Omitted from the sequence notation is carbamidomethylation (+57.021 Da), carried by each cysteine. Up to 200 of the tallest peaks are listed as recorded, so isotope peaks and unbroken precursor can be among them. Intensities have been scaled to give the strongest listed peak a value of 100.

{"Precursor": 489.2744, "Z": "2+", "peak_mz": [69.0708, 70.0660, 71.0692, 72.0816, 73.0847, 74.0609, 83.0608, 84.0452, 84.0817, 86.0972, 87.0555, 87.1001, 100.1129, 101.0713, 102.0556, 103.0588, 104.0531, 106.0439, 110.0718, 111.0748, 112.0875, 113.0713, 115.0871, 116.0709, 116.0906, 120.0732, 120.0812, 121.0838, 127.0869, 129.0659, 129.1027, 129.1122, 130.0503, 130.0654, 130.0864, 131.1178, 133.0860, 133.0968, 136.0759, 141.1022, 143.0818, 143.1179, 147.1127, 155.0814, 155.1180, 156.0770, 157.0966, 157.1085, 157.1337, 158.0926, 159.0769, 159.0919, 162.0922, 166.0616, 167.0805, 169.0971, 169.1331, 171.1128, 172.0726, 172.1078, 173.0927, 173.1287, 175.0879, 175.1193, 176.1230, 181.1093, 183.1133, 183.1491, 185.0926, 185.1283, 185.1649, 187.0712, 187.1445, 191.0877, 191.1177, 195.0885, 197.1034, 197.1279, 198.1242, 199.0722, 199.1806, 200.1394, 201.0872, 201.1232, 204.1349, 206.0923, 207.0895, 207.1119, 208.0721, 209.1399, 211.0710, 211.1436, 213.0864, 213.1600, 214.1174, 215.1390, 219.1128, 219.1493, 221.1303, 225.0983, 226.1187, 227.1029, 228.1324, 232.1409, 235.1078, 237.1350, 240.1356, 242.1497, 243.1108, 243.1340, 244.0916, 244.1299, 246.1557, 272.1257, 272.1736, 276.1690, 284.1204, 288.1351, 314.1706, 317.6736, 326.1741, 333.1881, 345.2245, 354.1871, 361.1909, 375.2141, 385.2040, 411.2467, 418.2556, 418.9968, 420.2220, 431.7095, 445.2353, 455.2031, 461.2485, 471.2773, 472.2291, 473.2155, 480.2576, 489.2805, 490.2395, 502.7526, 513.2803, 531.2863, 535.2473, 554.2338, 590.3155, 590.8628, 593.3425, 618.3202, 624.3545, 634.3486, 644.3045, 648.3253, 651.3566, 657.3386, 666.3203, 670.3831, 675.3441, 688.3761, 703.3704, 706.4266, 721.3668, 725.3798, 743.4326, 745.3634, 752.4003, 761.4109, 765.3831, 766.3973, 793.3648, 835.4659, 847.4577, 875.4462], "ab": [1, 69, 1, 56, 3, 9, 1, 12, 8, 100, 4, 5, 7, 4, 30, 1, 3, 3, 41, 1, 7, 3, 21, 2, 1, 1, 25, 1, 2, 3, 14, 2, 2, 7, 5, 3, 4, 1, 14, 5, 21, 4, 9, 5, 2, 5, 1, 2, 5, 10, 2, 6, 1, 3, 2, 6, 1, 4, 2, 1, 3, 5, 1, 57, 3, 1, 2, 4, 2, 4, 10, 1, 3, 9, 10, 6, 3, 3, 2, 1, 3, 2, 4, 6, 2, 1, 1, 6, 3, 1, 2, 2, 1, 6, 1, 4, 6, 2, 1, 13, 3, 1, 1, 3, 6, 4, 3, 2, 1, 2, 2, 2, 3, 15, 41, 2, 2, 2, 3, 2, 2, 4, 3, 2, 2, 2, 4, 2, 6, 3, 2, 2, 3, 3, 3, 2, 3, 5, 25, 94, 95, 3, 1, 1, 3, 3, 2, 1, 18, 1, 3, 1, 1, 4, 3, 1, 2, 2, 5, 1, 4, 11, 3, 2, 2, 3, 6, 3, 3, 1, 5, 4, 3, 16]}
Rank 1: AAELIFTGR
Posterior probability: 99%
Mods: none; Elemental formula: C44H72N12O13; Theoretical neutral mass: 976.5342 Da; Error: +0.1 ppm; Bond coverage: 7 of 8; Taxon: Streptomyces rimosus; Residues whose order the peaks leave open: none
Peak labels: 86.0972 -> Imm-L/I, 175.1193 -> y1, 102.0556 -> Imm-E, 480.2576 -> y4, 120.0812 -> Imm-F, 143.0818 -> b2, 115.0871 -> a2, 593.3425 -> y5, 272.1257 -> b3, 84.0452 -> Imm-E-H2O, 706.4266 -> y6, 158.0926 -> y1-NH3, 74.0609 -> Imm-T, 112.0875 -> Imm-R-NH3, 87.1001 -> Imm-L/I iso1, 835.4659 -> y7, 333.1881 -> y3, 176.1230 -> y1 iso1, 232.1409 -> y2, 314.1706 -> int(AEL), 157.1085 -> y1-H2O, 244.1299 -> a3, 129.1122 -> Imm-R, 121.0838 -> Imm-F iso1, 116.0906 -> a2 iso1, 103.0588 -> Imm-E iso1

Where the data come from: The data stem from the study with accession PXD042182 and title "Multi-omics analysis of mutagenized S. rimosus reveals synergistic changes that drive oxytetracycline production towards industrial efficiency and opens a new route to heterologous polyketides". Sample source (organism): Streptomyces rimosus subsp. rimosus. Proteins were proteolysed with trypsin. Tandem mass spectra were obtained on Q Exactive HF. Charge deconvolution was applied to those fragments whose charge was readable.